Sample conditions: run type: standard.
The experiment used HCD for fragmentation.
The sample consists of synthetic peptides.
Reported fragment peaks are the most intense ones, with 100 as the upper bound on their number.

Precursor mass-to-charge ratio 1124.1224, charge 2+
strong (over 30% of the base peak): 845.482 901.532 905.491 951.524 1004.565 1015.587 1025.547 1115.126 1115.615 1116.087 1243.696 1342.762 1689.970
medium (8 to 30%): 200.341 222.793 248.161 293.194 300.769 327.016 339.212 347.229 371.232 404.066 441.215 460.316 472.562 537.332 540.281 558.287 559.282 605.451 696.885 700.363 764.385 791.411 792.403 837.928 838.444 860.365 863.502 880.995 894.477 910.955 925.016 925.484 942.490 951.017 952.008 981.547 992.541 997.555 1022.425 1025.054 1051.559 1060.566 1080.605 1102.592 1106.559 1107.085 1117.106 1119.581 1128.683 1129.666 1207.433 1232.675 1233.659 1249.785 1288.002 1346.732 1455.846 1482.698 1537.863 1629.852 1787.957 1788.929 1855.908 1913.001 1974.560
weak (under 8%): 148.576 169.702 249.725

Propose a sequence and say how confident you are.
VVSNSAPHLVDINPSSGLLVTK
Probability correct: 0.99

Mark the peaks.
[(248.161, "y2"), (347.229, "y3"), (460.316, "y4"), (901.532, "y9"), (1015.587, "y10"), (1128.683, "y11"), (1243.696, "y12"), (1342.762, "y13"), (1455.846, "y14"), (1689.970, "y16"), (845.482, "y16²⁺"), (880.995, "y17²⁺"), (981.547, "y19²⁺"), (1025.054, "y20²⁺"), (558.287, "b6"), (792.403, "b8"), (905.491, "b9"), (1004.565, "b10"), (1119.581, "b11"), (1232.675, "b12"), (1346.732, "b13"), (837.928, "b17²⁺"), (1787.957, "b18"), (894.477, "b18²⁺"), (951.017, "b19²⁺"), (997.555, "y10-H2O"), (540.281, "b6-H2O"), (942.490, "b19-NH3²⁺"), (1115.126, "parent-H2O²⁺"), (1115.615, "parent-NH3²⁺"), (371.232, "internal SGLL"), (951.524, "b19²⁺+i"), (1025.547, "y20²⁺+i")]

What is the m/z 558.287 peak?
The identity of the m/z 558.287 peak is b6: the first 6 residues (VVSNSA), charge 1+.